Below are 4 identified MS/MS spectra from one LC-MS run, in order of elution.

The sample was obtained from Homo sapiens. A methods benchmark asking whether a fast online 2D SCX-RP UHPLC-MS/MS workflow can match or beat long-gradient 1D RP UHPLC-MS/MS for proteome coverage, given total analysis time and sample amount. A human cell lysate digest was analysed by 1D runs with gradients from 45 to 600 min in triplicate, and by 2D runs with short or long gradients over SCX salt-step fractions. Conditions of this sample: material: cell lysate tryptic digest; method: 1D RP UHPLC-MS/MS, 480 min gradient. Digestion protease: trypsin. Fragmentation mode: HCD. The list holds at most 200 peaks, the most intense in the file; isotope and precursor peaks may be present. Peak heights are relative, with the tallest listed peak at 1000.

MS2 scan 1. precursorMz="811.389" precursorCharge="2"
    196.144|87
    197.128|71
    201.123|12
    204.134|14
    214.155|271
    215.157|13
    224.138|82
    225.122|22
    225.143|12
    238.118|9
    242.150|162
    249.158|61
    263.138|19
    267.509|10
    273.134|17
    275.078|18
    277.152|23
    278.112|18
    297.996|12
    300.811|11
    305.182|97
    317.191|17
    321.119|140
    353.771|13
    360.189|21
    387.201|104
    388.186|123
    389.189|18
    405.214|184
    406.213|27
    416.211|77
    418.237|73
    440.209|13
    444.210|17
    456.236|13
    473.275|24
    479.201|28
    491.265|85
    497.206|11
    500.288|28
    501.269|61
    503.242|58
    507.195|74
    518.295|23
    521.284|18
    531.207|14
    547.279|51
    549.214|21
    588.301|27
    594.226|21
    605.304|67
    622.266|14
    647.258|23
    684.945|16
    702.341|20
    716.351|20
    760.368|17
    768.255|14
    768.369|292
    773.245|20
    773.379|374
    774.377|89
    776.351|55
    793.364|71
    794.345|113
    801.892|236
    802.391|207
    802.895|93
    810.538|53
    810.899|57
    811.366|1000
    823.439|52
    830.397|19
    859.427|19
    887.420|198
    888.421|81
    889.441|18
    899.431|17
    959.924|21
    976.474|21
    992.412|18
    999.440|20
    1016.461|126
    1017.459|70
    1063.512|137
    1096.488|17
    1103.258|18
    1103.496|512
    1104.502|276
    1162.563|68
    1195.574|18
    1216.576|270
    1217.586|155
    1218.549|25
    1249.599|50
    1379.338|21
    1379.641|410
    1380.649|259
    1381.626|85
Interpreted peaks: 201.123: int LS, 214.155: a2, 215.157: a2 isotope, 224.138: b2-H2O, 225.122: b2-NH3, 225.143: b2-H2O isotope, 242.150: b2, 249.158: int IY-CO, 277.152: int IY, 317.191: y3, 387.201: b3-H2O, 388.186: b3-NH3, 389.189: b3-NH3 isotope, 405.214: b3, 418.237: y4, 444.210: y8 2+, 500.288: b4-H2O, 501.269: b4-NH3, 518.295: b4, 547.279: y5, 588.301: b5-NH3, 716.351: b6-H2O, 773.379: y7, 774.377: y7 isotope, 801.892: precursor-H2O 2+, 802.391: precursor-H2O 2+ isotope, 802.895: precursor-H2O 2+ 2nd isotope, 810.899: precursor 2+, 830.397: b7-H2O, 887.420: y8, 888.421: y8 isotope, 999.440: y9-NH3, 1016.461: y9, 1017.459: y9 isotope, 1103.496: y10, 1104.502: y10 isotope, 1216.576: y11, 1217.586: y11 isotope, 1379.641: y12, 1380.649: y12 isotope
Possible identities:
  QIYLSENPEETAAR with an M+1 precursor, probability 90%

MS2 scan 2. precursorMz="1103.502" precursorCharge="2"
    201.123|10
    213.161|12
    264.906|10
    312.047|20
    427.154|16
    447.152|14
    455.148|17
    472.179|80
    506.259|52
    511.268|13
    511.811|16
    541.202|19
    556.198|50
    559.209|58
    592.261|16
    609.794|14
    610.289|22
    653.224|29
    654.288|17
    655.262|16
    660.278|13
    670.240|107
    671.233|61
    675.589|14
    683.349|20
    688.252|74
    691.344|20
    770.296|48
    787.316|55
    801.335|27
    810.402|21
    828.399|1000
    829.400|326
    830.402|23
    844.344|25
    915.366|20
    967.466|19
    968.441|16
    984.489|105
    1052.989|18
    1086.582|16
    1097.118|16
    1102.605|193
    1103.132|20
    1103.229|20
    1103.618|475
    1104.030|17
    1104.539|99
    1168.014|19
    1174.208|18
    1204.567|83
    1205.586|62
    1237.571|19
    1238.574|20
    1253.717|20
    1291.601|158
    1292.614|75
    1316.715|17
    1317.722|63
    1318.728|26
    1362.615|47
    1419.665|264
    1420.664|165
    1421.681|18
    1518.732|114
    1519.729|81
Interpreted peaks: 455.148: b4-NH3, 472.179: b4, 541.202: b5-H2O, 559.209: b5, 654.288: int PGPTWD, 670.240: b6-H2O, 688.252: b6, 770.296: b7-NH3, 787.316: b7, 828.399: y7, 829.400: y7 isotope, 830.402: y7 2nd isotope, 844.344: b8, 967.466: y9-NH3, 984.489: y9, 1204.567: y11, 1291.601: y12, 1292.614: y12 isotope, 1419.665: y14, 1420.664: y14 isotope, 1518.732: y15, 1519.729: y15 isotope
Possible identities:
  [Carbamyl]-AENNSEVGASGYGVPGPTWDR, probability 90%

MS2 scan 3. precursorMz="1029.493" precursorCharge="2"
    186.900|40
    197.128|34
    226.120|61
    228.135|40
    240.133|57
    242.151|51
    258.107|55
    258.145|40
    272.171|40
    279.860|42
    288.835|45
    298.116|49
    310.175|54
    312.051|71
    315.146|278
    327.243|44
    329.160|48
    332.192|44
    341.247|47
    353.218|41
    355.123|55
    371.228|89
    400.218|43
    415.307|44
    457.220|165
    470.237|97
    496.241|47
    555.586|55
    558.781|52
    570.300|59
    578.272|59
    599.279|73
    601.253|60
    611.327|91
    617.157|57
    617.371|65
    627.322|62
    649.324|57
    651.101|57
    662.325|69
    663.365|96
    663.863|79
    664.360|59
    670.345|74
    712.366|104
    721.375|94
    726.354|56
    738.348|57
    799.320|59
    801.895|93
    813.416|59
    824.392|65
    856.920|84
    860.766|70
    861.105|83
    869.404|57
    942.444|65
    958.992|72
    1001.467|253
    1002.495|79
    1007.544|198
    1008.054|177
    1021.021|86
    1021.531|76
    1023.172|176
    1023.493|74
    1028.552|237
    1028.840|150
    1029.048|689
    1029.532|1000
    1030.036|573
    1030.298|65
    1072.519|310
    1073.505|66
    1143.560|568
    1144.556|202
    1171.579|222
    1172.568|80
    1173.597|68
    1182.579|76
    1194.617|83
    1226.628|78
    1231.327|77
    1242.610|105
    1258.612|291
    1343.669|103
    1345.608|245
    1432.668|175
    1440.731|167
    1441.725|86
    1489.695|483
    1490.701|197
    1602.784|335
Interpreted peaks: 258.145: y2-H2O, 470.237: y4, 599.279: y5, 712.366: y6, 801.895: y15 2+, 813.416: y7, 856.920: y16-H2O 2+, 1171.579: y10, 1258.612: y11, 1432.668: y13, 1489.695: y14, 1490.701: y14 isotope, 1602.784: y15
Possible identities:
  [Acetyl]-VWQLGSSSPNFTLEGHEK, probability 90%

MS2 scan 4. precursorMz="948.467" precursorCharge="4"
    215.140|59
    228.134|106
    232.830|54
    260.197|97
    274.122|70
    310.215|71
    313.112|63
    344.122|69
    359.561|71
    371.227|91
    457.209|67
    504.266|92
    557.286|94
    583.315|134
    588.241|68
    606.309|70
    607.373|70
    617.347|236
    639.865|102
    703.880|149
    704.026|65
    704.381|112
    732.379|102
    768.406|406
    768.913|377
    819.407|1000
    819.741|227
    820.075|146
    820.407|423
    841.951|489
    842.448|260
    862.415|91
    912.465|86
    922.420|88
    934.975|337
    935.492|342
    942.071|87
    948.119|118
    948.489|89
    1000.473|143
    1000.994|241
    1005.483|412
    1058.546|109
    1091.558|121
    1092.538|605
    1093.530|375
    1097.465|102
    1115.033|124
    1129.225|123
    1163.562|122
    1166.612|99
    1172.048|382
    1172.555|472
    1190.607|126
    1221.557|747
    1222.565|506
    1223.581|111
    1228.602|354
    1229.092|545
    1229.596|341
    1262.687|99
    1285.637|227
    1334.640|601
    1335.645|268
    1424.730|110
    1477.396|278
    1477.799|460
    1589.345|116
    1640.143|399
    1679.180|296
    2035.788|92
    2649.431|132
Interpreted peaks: 215.140: int LT, 228.134: int NI, 260.197: y2, 344.122: int NDN, 371.227: b3, 504.266: y4, 583.315: b10 2+, 617.347: y5, 639.865: b11 2+, 703.880: b12 2+, 704.381: b12 2+ isotope, 732.379: y6, 768.406: b13 2+, 768.913: b13 2+ isotope, 819.407: y7, 820.407: y7 isotope, 841.951: b14 2+, 842.448: b14 2+ isotope, 934.975: b15 2+, 1005.483: y8, 1092.538: y9, 1115.033: b18 2+, 1163.562: b19-NH3 2+, 1172.048: b19 2+, 1172.555: b19 2+ isotope, 1221.557: y10, 1222.565: y10 isotope, 1228.602: b20 2+, 1334.640: y11, 1335.645: y11 isotope
Possible identities:
  KIENISHLTELQEFWMNDNLLESWSDLDELK with an M+1 precursor, probability 90%